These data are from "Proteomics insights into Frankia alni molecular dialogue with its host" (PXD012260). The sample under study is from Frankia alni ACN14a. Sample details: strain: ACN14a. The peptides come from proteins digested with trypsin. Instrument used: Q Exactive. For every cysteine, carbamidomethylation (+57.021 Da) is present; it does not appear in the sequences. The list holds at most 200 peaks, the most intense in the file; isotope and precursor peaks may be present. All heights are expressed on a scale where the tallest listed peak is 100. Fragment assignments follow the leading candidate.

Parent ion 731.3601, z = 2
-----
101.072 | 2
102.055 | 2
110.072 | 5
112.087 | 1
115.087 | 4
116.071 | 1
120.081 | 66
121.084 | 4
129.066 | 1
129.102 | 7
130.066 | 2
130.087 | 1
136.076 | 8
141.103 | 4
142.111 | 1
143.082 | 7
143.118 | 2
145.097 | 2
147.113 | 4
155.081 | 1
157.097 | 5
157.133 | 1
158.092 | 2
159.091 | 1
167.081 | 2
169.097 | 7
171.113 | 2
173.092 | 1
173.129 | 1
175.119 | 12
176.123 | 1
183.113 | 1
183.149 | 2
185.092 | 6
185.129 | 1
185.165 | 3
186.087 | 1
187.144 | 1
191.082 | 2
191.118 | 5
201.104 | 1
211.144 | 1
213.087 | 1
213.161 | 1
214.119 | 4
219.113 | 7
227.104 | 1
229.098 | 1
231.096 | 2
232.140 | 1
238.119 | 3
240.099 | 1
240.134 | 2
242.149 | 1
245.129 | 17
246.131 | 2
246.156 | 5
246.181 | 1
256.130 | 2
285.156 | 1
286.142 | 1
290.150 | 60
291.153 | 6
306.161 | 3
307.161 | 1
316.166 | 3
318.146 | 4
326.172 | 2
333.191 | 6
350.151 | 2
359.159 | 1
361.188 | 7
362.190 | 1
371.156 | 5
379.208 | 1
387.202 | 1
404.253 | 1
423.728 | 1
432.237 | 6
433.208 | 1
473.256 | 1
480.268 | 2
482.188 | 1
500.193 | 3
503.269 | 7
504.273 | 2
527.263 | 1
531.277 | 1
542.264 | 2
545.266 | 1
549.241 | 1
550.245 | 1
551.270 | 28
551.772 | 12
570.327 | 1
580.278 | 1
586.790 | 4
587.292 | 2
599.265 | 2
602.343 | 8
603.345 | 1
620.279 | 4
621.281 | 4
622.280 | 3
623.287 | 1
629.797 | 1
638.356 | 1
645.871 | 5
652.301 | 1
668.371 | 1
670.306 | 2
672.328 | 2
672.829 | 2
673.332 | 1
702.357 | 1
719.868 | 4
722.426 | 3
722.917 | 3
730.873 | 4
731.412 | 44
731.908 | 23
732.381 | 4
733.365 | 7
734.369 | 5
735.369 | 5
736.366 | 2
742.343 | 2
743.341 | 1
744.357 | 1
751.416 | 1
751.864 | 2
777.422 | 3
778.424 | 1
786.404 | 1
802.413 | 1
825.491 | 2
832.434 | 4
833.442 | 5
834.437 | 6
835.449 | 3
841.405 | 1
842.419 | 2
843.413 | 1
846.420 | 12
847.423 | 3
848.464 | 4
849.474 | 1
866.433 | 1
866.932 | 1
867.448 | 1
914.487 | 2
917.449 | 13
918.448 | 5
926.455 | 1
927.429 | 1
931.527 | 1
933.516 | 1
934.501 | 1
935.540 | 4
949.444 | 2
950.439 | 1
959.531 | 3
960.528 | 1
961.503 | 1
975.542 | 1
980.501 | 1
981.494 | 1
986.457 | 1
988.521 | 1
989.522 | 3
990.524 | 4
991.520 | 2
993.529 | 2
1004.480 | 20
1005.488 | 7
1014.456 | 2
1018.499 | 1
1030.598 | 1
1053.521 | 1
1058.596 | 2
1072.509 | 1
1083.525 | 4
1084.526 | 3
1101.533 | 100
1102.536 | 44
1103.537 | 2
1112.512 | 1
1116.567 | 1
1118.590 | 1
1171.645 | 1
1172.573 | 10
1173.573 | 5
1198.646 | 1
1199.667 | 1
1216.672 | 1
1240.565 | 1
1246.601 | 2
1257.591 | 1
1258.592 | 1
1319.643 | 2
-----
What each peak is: [(175.119, "y1"), (246.156, "y2"), (432.237, "y3"), (503.269, "y4"), (602.343, "y5"), (846.420, "y7"), (917.449, "y8"), (1004.480, "y9"), (1101.533, "y10"), (551.270, "y10++"), (1172.573, "y11"), (586.790, "y11++"), (1319.643, "y12"), (143.082, "b2"), (290.150, "b3"), (361.188, "b4"), (158.092, "y1-NH3"), (1083.525, "y10-H2O"), (542.264, "y10-H2O++"), (527.263, "b6-H2O"), (115.087, "a2"), (333.191, "a4"), (141.103, "int AP-CO"), (143.118, "int VA-CO"), (157.097, "int PS-CO"), (167.081, "int PS-H2O"), (169.097, "int AP"), (171.113, "int VA"), (185.092, "int PS"), (191.118, "int AF-CO"), (219.113, "int AF"), (238.119, "int APS-H2O"), (256.130, "int APS"), (316.166, "int FAP"), (371.156, "int PSAD"), (387.202, "int AFAP"), (599.265, "int PSADEV"), (102.055, "imm(E)"), (112.087, "imm(R-NH3)"), (120.081, "imm(F)"), (159.091, "imm(W)"), (121.084, "imm(F) M+1"), (176.123, "y1 M+1"), (291.153, "b3 M+1"), (362.190, "b4 M+1"), (504.273, "y4 M+1"), (551.772, "y10++ M+1"), (587.292, "y11++ M+1"), (603.345, "y5 M+1"), (847.423, "y7 M+1"), (918.448, "y8 M+1"), (1005.488, "y9 M+1"), (1084.526, "y10-H2O M+1"), (1102.536, "y10 M+1"), (1103.537, "y10 M+2"), (1173.573, "y11 M+1")]
Ranking:
- AAFAPSADEVAWAR - very strong
Mods: none
Molecular formula: C66H96N18O20
Calculated monoisotopic mass: 1460.7048 Da
Intensity explained: 62%
Bond coverage: 11 of 13
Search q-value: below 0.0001
Neutral mass: 1460.706 Da
Order not fixed by the main ion series: D8-E9
Likely co-fragmented peptide: RYAGIGDIIVGTVK, charge 2, m/z 731.42; its peaks: y1 147.113, y2 246.181, y4 404.253, b7 733.365, b9 959.531, b10 1058.596, b12 1216.672